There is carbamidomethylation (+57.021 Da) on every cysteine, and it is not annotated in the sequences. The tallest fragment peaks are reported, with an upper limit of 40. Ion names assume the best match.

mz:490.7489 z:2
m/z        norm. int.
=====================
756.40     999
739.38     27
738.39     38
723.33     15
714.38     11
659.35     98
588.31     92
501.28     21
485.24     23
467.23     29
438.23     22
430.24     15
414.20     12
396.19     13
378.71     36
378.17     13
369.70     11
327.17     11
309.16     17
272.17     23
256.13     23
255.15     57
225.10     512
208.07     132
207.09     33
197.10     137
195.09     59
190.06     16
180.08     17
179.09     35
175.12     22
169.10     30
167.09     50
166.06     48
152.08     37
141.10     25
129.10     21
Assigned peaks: y1 (175.12); y2 (272.17); y4 (430.24); y5 (501.28); y6 (588.31); y7 (659.35); y8 (756.40); y8++ (378.71); b2 (225.10); y2-NH3 (255.15); y8-H2O (738.39); y8-NH3 (739.38); y8-H2O++ (369.70); y9-H2O++ (438.23); b2-H2O (207.09); a2 (197.10); internal PA-CO (141.10); internal PA (169.10); internal PAS (256.13); internal PASA (327.17); internal PASAS (414.20); internal PASASA (485.24)
Potential peptides:
1. SHPASASAPR, 99%
Modifications: none
Monoisotopic mass: 979.4835 Da
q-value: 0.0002
Protein match: Membrane progesterone receptor epsilon (Paqr9, Q6TCG2)
Protein positions: 23-32
Taxon: Mus musculus
Stretches of unproven order: S1-H2, S7-A8

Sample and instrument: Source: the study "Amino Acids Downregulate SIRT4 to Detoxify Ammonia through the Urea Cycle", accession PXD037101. This one is from Mus musculus. Enzymatic digestion was performed using trypsin. Note that the data were acquired on Orbitrap Fusion Lumos with HCD fragmentation.